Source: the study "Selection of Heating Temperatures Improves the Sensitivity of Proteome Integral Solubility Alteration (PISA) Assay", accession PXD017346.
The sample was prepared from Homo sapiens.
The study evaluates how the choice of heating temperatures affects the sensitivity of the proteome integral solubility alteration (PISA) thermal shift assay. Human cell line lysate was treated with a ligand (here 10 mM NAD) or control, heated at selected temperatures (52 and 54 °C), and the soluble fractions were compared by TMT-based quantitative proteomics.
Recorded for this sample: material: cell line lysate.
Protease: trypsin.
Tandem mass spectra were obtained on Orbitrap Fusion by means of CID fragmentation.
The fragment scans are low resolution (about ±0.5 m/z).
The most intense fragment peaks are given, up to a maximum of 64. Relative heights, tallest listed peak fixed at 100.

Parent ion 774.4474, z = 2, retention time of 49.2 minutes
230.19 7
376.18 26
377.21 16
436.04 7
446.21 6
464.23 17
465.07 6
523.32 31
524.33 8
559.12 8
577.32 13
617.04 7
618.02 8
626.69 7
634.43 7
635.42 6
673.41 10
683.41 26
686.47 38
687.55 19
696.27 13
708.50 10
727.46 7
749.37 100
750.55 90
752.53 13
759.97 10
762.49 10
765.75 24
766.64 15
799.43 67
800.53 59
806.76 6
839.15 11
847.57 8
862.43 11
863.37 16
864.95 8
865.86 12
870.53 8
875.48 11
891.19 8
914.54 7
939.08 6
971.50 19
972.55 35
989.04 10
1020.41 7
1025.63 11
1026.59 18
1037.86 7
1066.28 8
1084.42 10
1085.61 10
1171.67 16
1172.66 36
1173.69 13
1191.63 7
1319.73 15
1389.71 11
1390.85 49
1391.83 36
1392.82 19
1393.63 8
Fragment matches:
  376.18 y1 +K[TMT6plex]
  523.32 y2 +F
  686.47 y3 +Y
  799.43 y4 +I
  914.54 y5 +D
  971.50 y6 +G
  1171.67 y8 +SL
  377.21 b1 +[TMT6plex]-F
  464.23 b2 +S
  577.32 b3 +L
  634.43 b4 +G
  749.37 b5 +D
  862.43 b6 +I
  1025.63 b7 +Y
  1172.66 b8 +F
  446.21 b2-18
  765.75 precursor-18^2
  465.07 b2 iso1
  524.33 y2 iso1
  687.55 y3 iso1
  1173.69 b8 iso1
Likeliest peptide: [TMT6plex]-FSLGDIYFK[TMT6plex]
How sure: 0.99
Mods: a TMT 6/10/11-plex tag on the N-terminus and a TMT 6/10/11-plex tag on K9
Molecular formula: C70[13C]8H116N12[15N]2O18
Monoisotopic mass: 1546.8801 Da
Backbone bonds with an ion: 8 of 8
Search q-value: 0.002
Protein: Cation-independent mannose-6-phosphate receptor (IGF2R, P11717)
Organism: Homo sapiens
Precursor neutral mass: 1546.880 Da